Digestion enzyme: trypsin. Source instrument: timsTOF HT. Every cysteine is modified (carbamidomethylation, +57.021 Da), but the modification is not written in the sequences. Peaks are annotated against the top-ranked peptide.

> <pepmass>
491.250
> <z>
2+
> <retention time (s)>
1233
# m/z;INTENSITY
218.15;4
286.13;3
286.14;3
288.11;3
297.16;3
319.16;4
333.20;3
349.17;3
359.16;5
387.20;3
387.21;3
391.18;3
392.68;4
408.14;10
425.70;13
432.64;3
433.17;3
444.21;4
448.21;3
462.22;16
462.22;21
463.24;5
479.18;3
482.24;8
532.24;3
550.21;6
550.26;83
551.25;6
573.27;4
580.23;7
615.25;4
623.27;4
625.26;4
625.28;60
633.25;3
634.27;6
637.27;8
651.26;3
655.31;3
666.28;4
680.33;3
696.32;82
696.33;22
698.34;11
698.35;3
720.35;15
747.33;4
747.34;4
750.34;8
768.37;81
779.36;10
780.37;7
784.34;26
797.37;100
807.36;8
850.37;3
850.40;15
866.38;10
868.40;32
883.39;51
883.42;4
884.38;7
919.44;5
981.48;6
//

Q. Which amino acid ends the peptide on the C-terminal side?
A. The residue is lysine (K).

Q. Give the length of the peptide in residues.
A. Its length is 9 residues.

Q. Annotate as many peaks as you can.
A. y_2 (218.15), y_4 (462.22), y_5 (625.28), y_6 (696.32), y_7 (797.37), y_8 (868.40), y_4-18 (444.21), y_7-18 (779.36), y_8-18 (850.40), y_8-18^2+ (425.70), b_7-17 (747.33), precursor-18^2+ (482.24), YQ(+0.98)D internal (408.14), AYQ(+0.98)D internal (479.18)

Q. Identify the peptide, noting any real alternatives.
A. LATAYQ(+0.98)DAK, probability 0.98